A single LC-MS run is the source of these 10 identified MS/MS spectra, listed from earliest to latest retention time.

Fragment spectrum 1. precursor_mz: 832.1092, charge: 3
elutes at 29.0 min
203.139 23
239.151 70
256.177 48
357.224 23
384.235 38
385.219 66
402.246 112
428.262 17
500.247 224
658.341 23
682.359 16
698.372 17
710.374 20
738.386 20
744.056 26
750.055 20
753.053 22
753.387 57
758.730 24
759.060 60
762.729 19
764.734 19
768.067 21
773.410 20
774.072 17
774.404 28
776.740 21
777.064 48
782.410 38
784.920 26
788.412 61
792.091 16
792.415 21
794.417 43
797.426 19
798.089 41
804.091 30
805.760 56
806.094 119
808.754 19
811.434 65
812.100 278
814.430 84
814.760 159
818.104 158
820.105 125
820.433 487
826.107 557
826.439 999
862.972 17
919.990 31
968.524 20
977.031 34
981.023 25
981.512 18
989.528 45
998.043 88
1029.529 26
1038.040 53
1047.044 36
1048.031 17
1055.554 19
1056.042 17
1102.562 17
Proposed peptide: VREDRGGRRVHRFQSPAGTEAL
Estimated confidence: highly likely
Mass error: -0.1 ppm; Share of listed intensity explained: 46%; Bonds covered: 8 of 21; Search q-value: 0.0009; Measured neutral mass: 2493.306 Da
Fragment annotation: y2+ (203.139), b2-NH3+ (239.151), b2+ (256.177), a3+ (357.224), b3+ (385.219), b4+ (500.247), y7+ (658.341), y14++ (784.920), prec-H2O+++ (826.107), prec-NH3+++ (826.439), y15++ (862.972), y17++ (919.990), y18-NH3++ (989.528), y18++ (998.043), y19-NH3++ (1047.044), y19++ (1055.554)

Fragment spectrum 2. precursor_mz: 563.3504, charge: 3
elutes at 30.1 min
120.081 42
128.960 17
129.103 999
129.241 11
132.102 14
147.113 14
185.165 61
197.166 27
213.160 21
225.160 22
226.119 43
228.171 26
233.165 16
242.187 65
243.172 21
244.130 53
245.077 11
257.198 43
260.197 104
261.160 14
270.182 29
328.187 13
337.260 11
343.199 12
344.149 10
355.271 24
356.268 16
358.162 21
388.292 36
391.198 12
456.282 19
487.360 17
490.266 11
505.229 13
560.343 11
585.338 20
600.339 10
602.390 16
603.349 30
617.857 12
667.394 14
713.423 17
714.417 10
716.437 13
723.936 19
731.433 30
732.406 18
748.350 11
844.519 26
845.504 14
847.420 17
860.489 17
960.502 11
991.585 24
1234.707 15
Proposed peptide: LKLVDKFLEDVKKL
Estimated confidence: almost certain
Mass error: +0.6 ppm; Share of listed intensity explained: 30%; Bonds covered: 11 of 13; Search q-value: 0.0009; Measured neutral mass: 1687.029 Da
Fragment annotation: F immonium (120.081), y1+ (132.102), b2-NH3+ (225.160), b2+ (242.187), y2-NH3+ (243.172), y2+ (260.197), internal-LVD (328.187), b3-H2O+ (337.260), internal-VDK (343.199), internal-EDV (344.149), b3+ (355.271), internal-VKK (356.268), internal-LED (358.162), y3+ (388.292), internal-DKF (391.198), internal-KLVD (456.282), y4+ (487.360), internal-VDKF (490.266), internal-FLED (505.229), y9++ (560.343), y5+ (602.390), y10++ (617.857), y11++ (667.394), y6-H2O+ (713.423), y12++ (723.936), y6+ (731.433), prec++ (844.519), y8+ (991.585), y10+ (1234.707)

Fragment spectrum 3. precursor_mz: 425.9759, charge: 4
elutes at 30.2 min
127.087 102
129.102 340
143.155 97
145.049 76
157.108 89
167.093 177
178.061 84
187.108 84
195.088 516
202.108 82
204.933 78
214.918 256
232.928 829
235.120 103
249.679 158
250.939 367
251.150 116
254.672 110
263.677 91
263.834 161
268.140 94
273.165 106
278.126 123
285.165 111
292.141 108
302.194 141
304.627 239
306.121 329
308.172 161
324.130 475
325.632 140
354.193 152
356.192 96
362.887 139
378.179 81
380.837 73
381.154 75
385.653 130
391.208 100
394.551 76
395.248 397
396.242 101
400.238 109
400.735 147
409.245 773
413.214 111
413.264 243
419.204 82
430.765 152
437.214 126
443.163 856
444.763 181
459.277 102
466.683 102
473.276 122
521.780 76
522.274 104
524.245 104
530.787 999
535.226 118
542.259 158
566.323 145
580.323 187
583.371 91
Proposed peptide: RQKLGPHAGDVEGHLS
Estimated confidence: almost certain
Mass error: -0.5 ppm; Share of listed intensity explained: 48%; Bonds covered: 11 of 15; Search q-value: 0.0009; Measured neutral mass: 1699.874 Da
Fragment annotation: b4-H2O++ (254.672), b4++ (263.677), b2-NH3+ (268.140), b7+++ (273.165), b2+ (285.165), internal-GPH (292.141), internal-EGH-H2O (306.121), internal-GHL (308.172), internal-EGH (324.130), b10+++ (354.193), y3+ (356.192), internal-HAGD (381.154), b3-H2O+ (395.248), b3-NH3+ (396.242), b7-H2O++ (400.238), b7-NH3++ (400.735), b7++ (409.245), y4+ (413.214), b3+ (413.264), internal-EGHL (437.214), b8++ (444.763), b9++ (473.276), b10-H2O++ (521.780), b10-NH3++ (522.274), y5-H2O+ (524.245), b10++ (530.787), y5+ (542.259), b11++ (580.323), b5+ (583.371)

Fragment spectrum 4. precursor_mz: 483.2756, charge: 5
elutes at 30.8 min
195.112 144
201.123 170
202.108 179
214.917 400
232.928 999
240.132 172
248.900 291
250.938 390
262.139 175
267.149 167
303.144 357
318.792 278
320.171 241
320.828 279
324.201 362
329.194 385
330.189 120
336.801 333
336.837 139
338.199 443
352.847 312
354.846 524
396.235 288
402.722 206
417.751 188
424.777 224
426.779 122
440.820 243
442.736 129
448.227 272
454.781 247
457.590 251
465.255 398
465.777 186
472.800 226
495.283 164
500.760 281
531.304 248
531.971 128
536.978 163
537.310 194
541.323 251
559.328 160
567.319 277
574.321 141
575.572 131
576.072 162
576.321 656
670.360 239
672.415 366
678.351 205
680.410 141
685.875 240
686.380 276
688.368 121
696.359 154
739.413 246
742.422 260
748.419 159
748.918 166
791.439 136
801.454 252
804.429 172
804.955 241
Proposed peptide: YRQKVEPLRAELQEGARQKL
Estimated confidence: highly likely
Mass error: +0.8 ppm; Share of listed intensity explained: 38%; Bonds covered: 9 of 19; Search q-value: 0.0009; Measured neutral mass: 2411.342 Da
Fragment annotation: b2-NH3+ (303.144), b2+ (320.171), b5-H2O++ (329.194), b5++ (338.199), b6++ (402.722), b7-NH3++ (442.736), b3+ (448.227), b11+++ (457.590), y8++ (465.255), b12+++ (495.283), y14+++ (536.978), y14+++ M+1 (537.310), internal-PLRAE (567.319), b4+ (576.321), y6+ (672.415), internal-PLRAEL (680.410), b11++ (685.875), b11++ M+1 (686.380), b12++ (742.422), y7+ (801.454), b6+ (804.429), y14++ (804.955)

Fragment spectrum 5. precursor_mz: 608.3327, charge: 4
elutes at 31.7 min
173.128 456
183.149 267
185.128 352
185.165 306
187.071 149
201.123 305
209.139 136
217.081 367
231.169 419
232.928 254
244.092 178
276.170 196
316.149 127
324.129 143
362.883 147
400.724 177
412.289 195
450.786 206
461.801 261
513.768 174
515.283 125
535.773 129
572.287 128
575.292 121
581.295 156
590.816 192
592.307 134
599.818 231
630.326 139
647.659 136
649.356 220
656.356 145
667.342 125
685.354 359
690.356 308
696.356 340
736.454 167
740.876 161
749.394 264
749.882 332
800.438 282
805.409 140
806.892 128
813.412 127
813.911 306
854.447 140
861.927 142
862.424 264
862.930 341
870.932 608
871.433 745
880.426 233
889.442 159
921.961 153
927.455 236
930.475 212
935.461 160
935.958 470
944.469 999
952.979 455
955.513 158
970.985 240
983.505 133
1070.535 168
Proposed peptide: KSEVAHRFKDLGEENFKALVL
Estimated confidence: almost certain
Mass error: -2.1 ppm; Share of listed intensity explained: 42%; Bonds covered: 10 of 20; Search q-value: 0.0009; Measured neutral mass: 2429.302 Da
Fragment annotation: y2+ (231.169), internal-SEV (316.149), internal-KALV (412.289), b5+ (515.283), b10-H2O++ (590.816), b10++ (599.818), b11++ (656.356), b18+++ (696.356), b13-NH3++ (740.876), b13++ (749.394), b14-NH3++ (805.409), b14++ (813.911), b15-H2O++ (861.927), b15-NH3++ (862.424), b15-NH3++ M+1 (862.930), b15++ (870.932), b15++ M+1 (871.433), b16-H2O++ (935.461), b16-NH3++ (935.958), b16++ (944.469), b8+ (955.513)

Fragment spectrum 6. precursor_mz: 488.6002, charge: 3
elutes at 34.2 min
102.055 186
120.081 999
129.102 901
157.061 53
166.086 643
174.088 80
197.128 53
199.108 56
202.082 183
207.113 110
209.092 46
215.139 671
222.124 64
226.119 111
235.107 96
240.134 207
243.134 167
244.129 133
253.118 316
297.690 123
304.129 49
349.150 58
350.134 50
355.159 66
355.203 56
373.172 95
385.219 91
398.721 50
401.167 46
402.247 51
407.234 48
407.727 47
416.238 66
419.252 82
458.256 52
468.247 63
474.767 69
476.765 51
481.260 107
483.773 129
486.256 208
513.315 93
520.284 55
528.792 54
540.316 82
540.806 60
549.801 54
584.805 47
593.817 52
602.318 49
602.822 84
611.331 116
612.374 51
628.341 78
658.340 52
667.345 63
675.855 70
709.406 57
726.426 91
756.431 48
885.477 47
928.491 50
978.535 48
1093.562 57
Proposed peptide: LEKDLRDKVNSF
Estimated confidence: almost certain
Mass error: +0.5 ppm; Share of listed intensity explained: 60%; Bonds covered: 6 of 11; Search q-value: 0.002; Measured neutral mass: 1462.779 Da
Fragment annotation: E immonium (102.055), F immonium (120.081), y1+ (166.086), internal-NS-CO (174.088), internal-NS (202.082), a2+ (215.139), y2-H2O+ (235.107), b2+ (243.134), internal-KD (244.129), y2+ (253.118), y3-H2O+ (349.150), y3-NH3+ (350.134), internal-EKD-H2O (355.159), internal-EKD (373.172), internal-DLR (385.219), b4-H2O+ (468.247), y8-NH3++ (481.260), b4+ (486.256), internal-KDLR (513.315), b9-H2O++ (540.316), b9-NH3++ (540.806), y10-NH3++ (602.822), y10++ (611.331), y11-NH3++ (667.345), y11++ (675.855), y8+ (978.535), y9+ (1093.562)

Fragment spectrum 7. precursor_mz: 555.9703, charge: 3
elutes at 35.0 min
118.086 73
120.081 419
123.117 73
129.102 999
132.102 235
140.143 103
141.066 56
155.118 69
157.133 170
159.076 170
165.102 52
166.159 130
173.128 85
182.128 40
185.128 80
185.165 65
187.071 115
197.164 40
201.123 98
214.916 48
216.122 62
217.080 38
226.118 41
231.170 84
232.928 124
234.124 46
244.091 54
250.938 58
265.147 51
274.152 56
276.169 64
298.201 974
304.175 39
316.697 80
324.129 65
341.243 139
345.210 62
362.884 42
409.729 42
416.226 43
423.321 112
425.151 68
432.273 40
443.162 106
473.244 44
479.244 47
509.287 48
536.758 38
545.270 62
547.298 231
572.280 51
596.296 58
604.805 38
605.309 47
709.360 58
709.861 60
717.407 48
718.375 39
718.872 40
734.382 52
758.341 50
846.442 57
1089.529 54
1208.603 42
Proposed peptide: RFKDLGEENFKALV
Estimated confidence: almost certain
Mass error: +0.3 ppm; Share of listed intensity explained: 22%; Bonds covered: 8 of 13; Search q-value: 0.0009; Measured neutral mass: 1664.889 Da
Fragment annotation: y1+ (118.086), F immonium (120.081), y2+ (231.170), b4-H2O++ (265.147), b4++ (274.152), b2+ (304.175), b3+ (432.273), b8-H2O++ (479.244), b9-NH3++ (536.758), b9++ (545.270), b4+ (547.298), b12-H2O++ (709.360), b12-NH3++ (709.861), b6+ (717.407), b12++ (718.375), b12++ M+1 (718.872), b7+ (846.442), b9+ (1089.529)

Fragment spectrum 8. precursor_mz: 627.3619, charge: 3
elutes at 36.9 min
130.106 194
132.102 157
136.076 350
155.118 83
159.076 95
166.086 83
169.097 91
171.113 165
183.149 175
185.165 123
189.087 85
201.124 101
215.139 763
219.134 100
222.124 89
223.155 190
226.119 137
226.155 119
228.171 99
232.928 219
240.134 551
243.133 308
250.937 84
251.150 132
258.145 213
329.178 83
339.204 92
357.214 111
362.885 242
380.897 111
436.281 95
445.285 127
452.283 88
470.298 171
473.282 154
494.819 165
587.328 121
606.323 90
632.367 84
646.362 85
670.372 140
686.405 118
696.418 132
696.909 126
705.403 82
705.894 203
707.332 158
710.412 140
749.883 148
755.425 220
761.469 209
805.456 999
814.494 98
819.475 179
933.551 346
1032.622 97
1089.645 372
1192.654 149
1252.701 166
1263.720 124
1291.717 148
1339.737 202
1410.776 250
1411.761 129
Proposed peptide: IEKVASYGVKPRYGLVT
Estimated confidence: almost certain
Mass error: +3.8 ppm; Share of listed intensity explained: 58%; Bonds covered: 10 of 16; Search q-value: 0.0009; Measured neutral mass: 1879.064 Da
Fragment annotation: Y immonium (136.076), internal-AS (159.076), internal-VA (171.113), y2-H2O+ (201.124), a2+ (215.139), y2+ (219.134), internal-KP (226.155), internal-KV (228.171), internal-EK-H2O (240.134), b2+ (243.133), internal-EK (258.145), internal-EKV-H2O (339.204), internal-EKV (357.214), b4-H2O+ (452.283), b4+ (470.298), internal-PRYGL (587.328), y12++ (670.372), y13++ (705.894), y14++ (755.425), y7+ (805.456), y15++ (819.475), y8+ (933.551), y9+ (1032.622), y10+ (1089.645), y11+ (1252.701), y12+ (1339.737), y13+ (1410.776)

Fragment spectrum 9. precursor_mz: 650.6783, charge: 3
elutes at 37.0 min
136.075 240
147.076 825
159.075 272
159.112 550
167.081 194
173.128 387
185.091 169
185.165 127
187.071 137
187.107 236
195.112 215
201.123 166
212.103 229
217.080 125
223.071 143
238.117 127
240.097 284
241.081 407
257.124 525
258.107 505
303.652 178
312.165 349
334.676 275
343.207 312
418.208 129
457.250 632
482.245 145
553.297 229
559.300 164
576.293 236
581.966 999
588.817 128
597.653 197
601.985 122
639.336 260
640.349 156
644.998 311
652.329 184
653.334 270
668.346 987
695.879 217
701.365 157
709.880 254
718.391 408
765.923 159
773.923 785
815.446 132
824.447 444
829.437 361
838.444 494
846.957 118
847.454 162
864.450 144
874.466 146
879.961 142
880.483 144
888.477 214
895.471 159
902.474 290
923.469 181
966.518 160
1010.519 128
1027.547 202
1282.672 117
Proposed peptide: SVRNPNPSAPRELKEQQ
Estimated confidence: almost certain
Mass error: +2.7 ppm; Share of listed intensity explained: 56%; Bonds covered: 11 of 16; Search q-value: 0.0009; Measured neutral mass: 1949.013 Da
Fragment annotation: y1+ (147.076), internal-SA (159.075), a2+ (159.112), internal-PS-H2O (167.081), internal-PS (185.091), b2+ (187.107), internal-NP (212.103), y2-H2O+ (257.124), y2-NH3+ (258.107), b6++ (334.676), b3+ (343.207), b8-NH3++ (418.208), b4+ (457.250), internal-RNPN (482.245), b11++ (588.817), a6+ (640.349), prec-NH3+++ (644.998), b12++ (653.334), b6+ (668.346), b13-NH3++ (701.365), b13++ (709.880), b14++ (773.923), b15-H2O++ (829.437), b15++ (838.444), a9+ (895.471), b16++ (902.474), b9+ (923.469), y8-NH3+ (1010.519), y8+ (1027.547), y11+ (1282.672)

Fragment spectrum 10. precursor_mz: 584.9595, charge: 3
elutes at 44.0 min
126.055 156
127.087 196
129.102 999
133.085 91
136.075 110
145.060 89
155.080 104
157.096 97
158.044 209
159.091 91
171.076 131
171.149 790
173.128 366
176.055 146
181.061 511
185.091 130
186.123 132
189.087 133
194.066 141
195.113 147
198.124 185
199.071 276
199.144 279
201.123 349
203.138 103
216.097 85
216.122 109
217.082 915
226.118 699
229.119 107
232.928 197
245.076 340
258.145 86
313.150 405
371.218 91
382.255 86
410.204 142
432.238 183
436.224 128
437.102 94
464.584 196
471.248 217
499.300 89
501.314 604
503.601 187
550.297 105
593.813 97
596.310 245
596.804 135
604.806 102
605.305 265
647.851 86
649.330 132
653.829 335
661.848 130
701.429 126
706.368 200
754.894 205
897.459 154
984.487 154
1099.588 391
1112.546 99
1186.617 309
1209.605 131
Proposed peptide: DEPPQSPWDRVKDLA
Estimated confidence: highly likely
Mass error: +5.0 ppm; Share of listed intensity explained: 28%; Bonds covered: 6 of 14; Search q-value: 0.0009; Measured neutral mass: 1751.857 Da
Fragment annotation: W immonium (159.091), y2+ (203.138), a2+ (217.082), b2+ (245.076), internal-PQS (313.150), internal-PPQS (410.204), y12+++ (471.248), internal-DRVK (499.300), y13+++ (503.601), y9++ (550.297), y10++ (593.813), y11-NH3++ (649.330), y6+ (701.429), y12++ (706.368), y13++ (754.894), y9+ (1099.588), y10+ (1186.617)

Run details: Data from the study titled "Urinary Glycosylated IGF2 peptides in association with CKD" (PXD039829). Sample: Homo sapiens. No digest: the peptides were measured without adding a protease.